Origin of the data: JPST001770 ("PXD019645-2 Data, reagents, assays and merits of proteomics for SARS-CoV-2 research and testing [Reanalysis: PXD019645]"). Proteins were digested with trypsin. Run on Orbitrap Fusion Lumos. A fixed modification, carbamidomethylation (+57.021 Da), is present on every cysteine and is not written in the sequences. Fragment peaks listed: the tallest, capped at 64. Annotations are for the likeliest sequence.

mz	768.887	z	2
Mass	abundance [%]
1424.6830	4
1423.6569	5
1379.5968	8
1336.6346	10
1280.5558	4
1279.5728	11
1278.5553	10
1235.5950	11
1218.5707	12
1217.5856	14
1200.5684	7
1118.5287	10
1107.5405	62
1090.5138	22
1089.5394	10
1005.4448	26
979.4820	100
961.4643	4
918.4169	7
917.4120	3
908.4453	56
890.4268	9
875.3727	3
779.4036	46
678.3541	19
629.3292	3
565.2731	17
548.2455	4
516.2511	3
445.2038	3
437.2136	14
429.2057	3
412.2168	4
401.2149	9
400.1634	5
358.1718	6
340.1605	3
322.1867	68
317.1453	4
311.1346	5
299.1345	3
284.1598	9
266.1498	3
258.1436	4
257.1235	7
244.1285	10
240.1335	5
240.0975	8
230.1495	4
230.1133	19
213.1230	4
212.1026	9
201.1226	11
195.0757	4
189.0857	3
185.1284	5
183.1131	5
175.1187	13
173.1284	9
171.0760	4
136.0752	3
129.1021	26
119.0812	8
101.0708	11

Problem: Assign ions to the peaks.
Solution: y1 175.1187; y2 322.1867; y3 437.2136; y4 565.2731; y5 678.3541; y6 779.4036; y7 908.4453; y8 979.4820; y9 1107.5405; y10 1235.5950; y11 1336.6346; b2 201.1226; b6 629.3292; y4-NH3 548.2455; y7-H2O 890.4268; y8-H2O 961.4643; y9-H2O 1089.5394; y9-NH3 1090.5138; y10-H2O 1217.5856; y10-NH3 1218.5707; b2-H2O 183.1131; b3-H2O 284.1598; b4-H2O 412.2168; a2 173.1284; internal ST-H2O 171.0760; internal ST 189.0857; internal TQ-H2O 212.1026; internal TQ 230.1133; internal QQ 257.1235; internal STQ-H2O 299.1345; internal STQ 317.1453; internal TQQ-H2O 340.1605; internal TQQ 358.1718; internal TQQA 429.2057; internal STQQ 445.2038; immonium Q 101.0708

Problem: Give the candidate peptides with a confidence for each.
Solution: ISTQQAETLQDFR
How sure: high